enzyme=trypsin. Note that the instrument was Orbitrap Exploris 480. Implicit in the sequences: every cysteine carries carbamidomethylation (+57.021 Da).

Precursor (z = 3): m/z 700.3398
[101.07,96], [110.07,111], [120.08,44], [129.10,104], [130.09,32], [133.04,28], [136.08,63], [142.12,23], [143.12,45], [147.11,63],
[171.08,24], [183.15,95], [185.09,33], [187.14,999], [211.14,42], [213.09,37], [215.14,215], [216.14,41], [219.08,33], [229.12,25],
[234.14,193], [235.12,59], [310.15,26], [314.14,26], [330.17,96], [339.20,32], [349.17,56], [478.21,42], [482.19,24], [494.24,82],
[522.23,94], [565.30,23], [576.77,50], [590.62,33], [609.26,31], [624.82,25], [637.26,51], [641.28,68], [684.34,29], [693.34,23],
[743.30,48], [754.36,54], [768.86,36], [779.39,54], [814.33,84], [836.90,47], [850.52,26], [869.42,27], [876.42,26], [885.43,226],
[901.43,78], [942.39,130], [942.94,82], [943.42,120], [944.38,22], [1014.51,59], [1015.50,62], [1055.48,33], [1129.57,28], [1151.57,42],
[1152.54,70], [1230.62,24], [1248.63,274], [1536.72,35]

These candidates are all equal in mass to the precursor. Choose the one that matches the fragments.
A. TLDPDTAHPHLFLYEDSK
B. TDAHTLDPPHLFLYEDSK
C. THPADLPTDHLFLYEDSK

A - TLDPDTAHPHLFLYEDSK. b and y ions that find a matching peak: 18 for A, 11 for B and 11 for C.

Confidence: high
What each peak is: [(147.11, "y1"), (234.14, "y2"), (349.17, "y3"), (478.21, "y4"), (641.28, "y5"), (754.36, "y6"), (901.43, "y7"), (1014.51, "y8"), (1151.57, "y9"), (1248.63, "y10"), (624.82, "y10²⁺"), (693.34, "y11²⁺"), (779.39, "y13²⁺"), (836.90, "y14²⁺"), (885.43, "y15²⁺"), (590.62, "y15³⁺"), (942.94, "y16²⁺"), (215.14, "b2"), (330.17, "b3"), (129.10, "y1-H2O"), (130.09, "y1-NH3"), (216.14, "y2-H2O"), (1230.62, "y10-H2O"), (684.34, "y11-H2O²⁺"), (876.42, "y15-H2O²⁺"), (187.14, "a2"), (185.09, "internal-DP-CO"), (213.09, "internal-DP"), (229.12, "internal-LD"), (235.12, "internal-HP"), (310.15, "internal-TAH"), (314.14, "internal-PDT"), (522.23, "internal-PDTAH"), (110.07, "imm H"), (120.08, "imm F"), (136.08, "imm Y")]